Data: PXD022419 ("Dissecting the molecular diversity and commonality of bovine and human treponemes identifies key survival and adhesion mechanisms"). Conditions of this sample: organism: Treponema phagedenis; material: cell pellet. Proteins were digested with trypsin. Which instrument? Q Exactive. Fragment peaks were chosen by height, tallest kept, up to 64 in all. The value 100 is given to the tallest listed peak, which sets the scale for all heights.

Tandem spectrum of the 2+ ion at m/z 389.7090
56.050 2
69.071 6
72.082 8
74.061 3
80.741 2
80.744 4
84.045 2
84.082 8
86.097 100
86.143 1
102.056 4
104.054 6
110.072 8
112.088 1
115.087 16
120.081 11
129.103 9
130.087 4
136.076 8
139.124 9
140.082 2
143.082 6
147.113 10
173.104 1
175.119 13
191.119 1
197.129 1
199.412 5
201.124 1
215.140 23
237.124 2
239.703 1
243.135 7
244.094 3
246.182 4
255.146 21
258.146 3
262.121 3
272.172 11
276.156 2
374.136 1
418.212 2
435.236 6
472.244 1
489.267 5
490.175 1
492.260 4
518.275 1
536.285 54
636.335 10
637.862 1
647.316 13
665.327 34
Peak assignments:
147.113	y1
246.182	y2
489.267	y4
636.335	y5
143.082	b2
129.103	y1-H2O
130.087	y1-NH3
472.244	y4-NH3
115.087	a2
72.082	immonium V
84.045	immonium E-H2O
84.082	immonium K-NH3
102.056	immonium E
120.081	immonium F
First choice: AAFNEVK
Probability: 95%
Modified residues: none; Elemental formula: C35H55N9O11; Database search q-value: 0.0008; From protein: Flagellar assembly protein FliH (fliH, A0A0B7GVY6); Precursor neutral mass: 777.403 Da; Residues whose order the peaks leave open: N4-E5